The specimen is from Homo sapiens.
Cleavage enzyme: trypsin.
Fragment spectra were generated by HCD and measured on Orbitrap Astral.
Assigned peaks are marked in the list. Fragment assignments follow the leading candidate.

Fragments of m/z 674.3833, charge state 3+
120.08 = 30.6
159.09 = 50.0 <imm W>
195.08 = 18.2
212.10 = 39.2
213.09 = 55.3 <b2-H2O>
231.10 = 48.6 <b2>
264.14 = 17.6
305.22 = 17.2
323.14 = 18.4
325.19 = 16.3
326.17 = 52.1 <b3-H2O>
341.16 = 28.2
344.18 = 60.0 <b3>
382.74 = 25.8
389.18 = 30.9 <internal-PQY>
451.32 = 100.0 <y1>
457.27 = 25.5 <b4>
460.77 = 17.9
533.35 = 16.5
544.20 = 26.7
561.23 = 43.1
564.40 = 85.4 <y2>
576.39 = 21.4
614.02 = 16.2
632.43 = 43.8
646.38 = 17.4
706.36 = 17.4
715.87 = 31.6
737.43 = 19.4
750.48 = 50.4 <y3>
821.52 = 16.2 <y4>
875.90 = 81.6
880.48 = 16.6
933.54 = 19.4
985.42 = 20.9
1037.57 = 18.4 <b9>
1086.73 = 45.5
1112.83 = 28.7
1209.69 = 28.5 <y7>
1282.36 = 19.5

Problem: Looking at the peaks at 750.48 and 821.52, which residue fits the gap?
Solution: Observed 71.04, residue mass 71.04, matched to alanine (A).

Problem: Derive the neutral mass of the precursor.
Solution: Taking the proton mass 1.00728 off the m/z and then multiplying by 3 gives 2020.128 Da.

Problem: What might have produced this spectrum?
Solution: [Acetyl]-STLLINQPQYAWLK[TMTpro]
Estimated confidence: very high

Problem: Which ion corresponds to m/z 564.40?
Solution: The ion y2 accounts for m/z 564.40: the last 2 residues (LK), charge 1+.

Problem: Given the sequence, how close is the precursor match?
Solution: The m/z calculates to 674.3845, so the error is -1.8 ppm.

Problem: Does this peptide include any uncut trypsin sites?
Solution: No.